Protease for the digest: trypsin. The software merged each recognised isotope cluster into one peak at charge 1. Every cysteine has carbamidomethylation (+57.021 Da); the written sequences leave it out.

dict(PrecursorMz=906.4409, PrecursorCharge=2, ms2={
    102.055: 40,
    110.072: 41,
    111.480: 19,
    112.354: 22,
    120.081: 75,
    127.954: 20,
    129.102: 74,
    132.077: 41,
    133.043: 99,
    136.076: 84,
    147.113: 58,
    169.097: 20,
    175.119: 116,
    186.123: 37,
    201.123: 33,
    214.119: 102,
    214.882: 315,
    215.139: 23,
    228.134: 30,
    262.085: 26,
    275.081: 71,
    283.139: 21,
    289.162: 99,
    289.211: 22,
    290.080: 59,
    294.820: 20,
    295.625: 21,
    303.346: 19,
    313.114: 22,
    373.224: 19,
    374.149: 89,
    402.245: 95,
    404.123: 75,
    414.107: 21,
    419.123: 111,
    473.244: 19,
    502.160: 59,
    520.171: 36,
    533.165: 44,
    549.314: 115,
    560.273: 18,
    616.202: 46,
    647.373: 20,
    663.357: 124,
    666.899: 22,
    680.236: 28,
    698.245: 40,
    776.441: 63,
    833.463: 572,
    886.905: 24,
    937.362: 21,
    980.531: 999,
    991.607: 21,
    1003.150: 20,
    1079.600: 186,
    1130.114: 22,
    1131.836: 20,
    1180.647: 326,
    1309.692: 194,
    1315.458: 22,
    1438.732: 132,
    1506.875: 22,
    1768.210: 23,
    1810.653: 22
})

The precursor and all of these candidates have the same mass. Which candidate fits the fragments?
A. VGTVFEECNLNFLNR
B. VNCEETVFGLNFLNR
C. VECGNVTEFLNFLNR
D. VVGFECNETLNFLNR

B, peptide VNCEETVFGLNFLNR. Matching the b and y ions to the spectrum gives 6 for A, 14 for B, 6 for C and 6 for D.

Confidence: 99%
What each peak is: y1 = 175.119; y2 = 289.162; y3 = 402.245; y4 = 549.314; y5 = 663.357; y6 = 776.441; y7 = 833.463; y8 = 980.531; y9 = 1079.600; y10 = 1180.647; y11 = 1309.692; y12 = 1438.732; b2 = 214.119; b3 = 374.149; a2 = 186.123; int TV = 201.123; int LN = 228.134; int CE-CO = 262.085; int NC = 275.081; int CE = 290.080; int NCE = 404.123; int CEE = 419.123; int CEET = 520.171; int NCEE = 533.165; Imm-E = 102.055; Imm-F = 120.081; Imm-C(cam) = 133.043